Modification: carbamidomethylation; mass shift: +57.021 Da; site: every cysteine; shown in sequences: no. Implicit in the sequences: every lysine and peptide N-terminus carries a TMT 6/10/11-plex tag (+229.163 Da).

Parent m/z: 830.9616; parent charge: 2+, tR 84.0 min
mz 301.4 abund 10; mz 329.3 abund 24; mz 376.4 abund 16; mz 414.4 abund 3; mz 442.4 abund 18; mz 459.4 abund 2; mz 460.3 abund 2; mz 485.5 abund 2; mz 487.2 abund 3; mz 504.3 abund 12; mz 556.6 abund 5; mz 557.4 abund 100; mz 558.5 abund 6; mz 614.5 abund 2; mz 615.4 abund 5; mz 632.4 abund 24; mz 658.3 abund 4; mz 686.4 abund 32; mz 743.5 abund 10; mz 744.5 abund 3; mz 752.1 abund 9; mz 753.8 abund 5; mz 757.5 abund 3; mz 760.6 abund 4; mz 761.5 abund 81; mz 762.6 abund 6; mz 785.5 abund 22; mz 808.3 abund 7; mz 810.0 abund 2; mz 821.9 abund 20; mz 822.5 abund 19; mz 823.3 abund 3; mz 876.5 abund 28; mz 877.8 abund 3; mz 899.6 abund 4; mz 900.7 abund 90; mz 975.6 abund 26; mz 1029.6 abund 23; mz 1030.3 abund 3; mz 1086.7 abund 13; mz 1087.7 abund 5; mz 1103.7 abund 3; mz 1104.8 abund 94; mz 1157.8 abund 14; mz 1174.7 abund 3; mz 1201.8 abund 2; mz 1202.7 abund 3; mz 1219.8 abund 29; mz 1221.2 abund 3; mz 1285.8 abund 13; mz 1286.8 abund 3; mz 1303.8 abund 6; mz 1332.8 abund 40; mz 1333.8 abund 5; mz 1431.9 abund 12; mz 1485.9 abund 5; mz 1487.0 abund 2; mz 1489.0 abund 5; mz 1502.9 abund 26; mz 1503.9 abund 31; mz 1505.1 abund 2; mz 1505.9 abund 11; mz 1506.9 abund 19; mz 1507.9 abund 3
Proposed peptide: VLDEVDEQQK
Estimated confidence: firm, 99%
Modified residues: only the fixed ones
Elemental formula: C66[13C]8H123N15[15N]2O25
Precursor mass error: +0.1 ppm
Matched intensity: 79%
Cleavages seen: 9 of 9
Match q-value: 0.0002
Organism: Paratrimastix pyriformis
Order not fixed by the main ion series: none
Marked peaks:
* 301.4 = a(1)
* 329.3 = b(1)
* 376.4 = y(1)
* 414.4 = a(2)
* 442.4 = b(2)
* 487.2 = y(2)-NH3
* 504.3 = y(2)
* 557.4 = b(3)
* 558.5 = b(3) iso1
* 614.5 = y(3)-H2O
* 615.4 = y(3)-NH3
* 632.4 = y(3)
* 686.4 = b(4)
* 743.5 = y(4)-H2O
* 757.5 = a(5)
* 761.5 = y(4)
* 762.6 = y(4) iso1
* 785.5 = b(5)
* 821.9 = precursor-H2O++
* 876.5 = y(5)
* 900.7 = b(6)
* 975.6 = y(6)
* 1029.6 = b(7)
* 1086.7 = y(7)-H2O
* 1104.8 = y(7)
* 1157.8 = b(8)
* 1201.8 = y(8)-H2O
* 1202.7 = y(8)-NH3
* 1219.8 = y(8)
* 1285.8 = b(9)
* 1286.8 = b(9) iso1
* 1332.8 = y(9)
* 1333.8 = y(9) iso1

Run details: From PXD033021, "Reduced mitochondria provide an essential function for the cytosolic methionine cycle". The sample comes from Paratrimastix pyriformis. Recorded for this sample: material: cells; tmt channels: differential centrifugation subcellular fractions (LOPIT). Protein cleavage by trypsin. Spectra were recorded on Orbitrap Fusion using CID fragmentation. Fragment masses are of low resolution, good to about 0.5 m/z.